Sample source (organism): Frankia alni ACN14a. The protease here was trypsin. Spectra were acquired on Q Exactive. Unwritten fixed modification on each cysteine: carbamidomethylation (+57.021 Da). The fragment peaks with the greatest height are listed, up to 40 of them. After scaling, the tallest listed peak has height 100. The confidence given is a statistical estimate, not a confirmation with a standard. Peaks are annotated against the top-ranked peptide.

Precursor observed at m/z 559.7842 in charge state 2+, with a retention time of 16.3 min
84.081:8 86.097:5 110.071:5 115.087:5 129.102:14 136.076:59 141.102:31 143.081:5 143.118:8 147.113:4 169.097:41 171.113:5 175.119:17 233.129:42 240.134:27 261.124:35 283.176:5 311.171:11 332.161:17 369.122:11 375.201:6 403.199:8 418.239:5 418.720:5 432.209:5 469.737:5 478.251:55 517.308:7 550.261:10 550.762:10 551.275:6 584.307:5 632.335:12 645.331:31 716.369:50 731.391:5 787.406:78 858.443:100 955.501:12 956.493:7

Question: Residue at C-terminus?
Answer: T, threonine.

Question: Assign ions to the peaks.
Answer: y4 (432.209) | y6 (645.331) | y7 (716.369) | y8 (787.406) | y9 (858.443) | y10 (955.501) | y10++ (478.251) | b2 (261.124) | b3 (332.161) | b4 (403.199) | y10-NH3++ (469.737) | a2 (233.129) | a4 (375.201) | parent-NH3++ (551.275) | internal-AA-CO (115.087) | internal-PA-CO (141.102) | internal-AA (143.081) | internal-PA (169.097) | internal-PAA (240.134) | internal-PAAA (311.171) | imm. Y (136.076)

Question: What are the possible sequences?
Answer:
  YPAAAGRPTNT | 99%

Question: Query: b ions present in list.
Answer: b2, b3 and b4.

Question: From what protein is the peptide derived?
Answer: Metal-dependent hydrolase (FRAAL5475, Q0REK0), residues 270 to 280.

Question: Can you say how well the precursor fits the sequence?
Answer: Calculation gives m/z 559.7831, hence an error of +2.0 ppm.

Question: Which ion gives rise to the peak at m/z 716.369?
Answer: That peak, m/z 716.369, is y7: the last 7 residues (AGRPTNT), charge 1+.